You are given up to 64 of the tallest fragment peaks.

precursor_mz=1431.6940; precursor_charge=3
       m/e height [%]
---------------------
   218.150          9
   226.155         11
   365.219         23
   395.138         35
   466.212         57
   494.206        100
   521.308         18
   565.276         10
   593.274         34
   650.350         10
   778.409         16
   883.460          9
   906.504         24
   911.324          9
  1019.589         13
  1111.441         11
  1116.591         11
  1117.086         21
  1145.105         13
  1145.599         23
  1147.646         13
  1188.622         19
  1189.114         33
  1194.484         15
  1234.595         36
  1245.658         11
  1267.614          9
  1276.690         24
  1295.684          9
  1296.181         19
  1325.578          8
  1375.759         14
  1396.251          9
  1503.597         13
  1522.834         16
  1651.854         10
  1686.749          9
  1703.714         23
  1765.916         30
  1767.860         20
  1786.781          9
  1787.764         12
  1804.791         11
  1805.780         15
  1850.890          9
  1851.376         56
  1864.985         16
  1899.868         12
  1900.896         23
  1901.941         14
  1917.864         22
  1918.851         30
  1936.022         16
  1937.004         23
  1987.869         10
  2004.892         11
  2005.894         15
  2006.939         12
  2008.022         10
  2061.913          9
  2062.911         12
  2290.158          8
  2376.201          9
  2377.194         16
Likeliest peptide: C(+39.99)PPGVVPAC(+57.02)HNSEDTVTISGPQAAVNEFVEQLKQEGVFAK
Posterior probability: 0.70
Observed mass: 4292.060 Da
Fragment matches: [(218.150, "y2"), (365.219, "y3"), (395.138, "b4"), (466.212, "a5"), (494.206, "b5"), (521.308, "y5"), (593.274, "b6"), (650.350, "y6"), (778.409, "y7"), (883.460, "y15++"), (906.504, "y8"), (1019.589, "y9"), (1116.591, "y20++"), (1117.086, "y20++ 13C"), (1145.105, "y21++"), (1145.599, "y21++ 13C"), (1147.646, "y10"), (1188.622, "y22++"), (1189.114, "y22++ 13C"), (1276.690, "y11"), (1295.684, "y24++"), (1296.181, "y24++ 13C"), (1375.759, "y12"), (1503.597, "b14"), (1522.834, "y13"), (1651.854, "y14"), (1703.714, "b16"), (1765.916, "y15"), (1850.890, "y34++"), (1864.985, "y16"), (1917.864, "b18"), (1936.022, "y17"), (1987.869, "b19-NH3"), (2004.892, "b19"), (2005.894, "b19 13C"), (2061.913, "b20"), (2062.911, "b20 13C"), (2376.201, "y22"), (2377.194, "y22 13C")]

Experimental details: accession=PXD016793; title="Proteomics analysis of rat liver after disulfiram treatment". Sample species: Rattus norvegicus. The sample: strain: Sprague-Dawley; material: liver; treatment: none (standard diet alone); dose: 0 mg/kg body weight; medium: standard diet; time: 12 weeks. Proteins were digested with trypsin. The mass spectrometer used was Q Exactive, with HCD as the fragmentation method.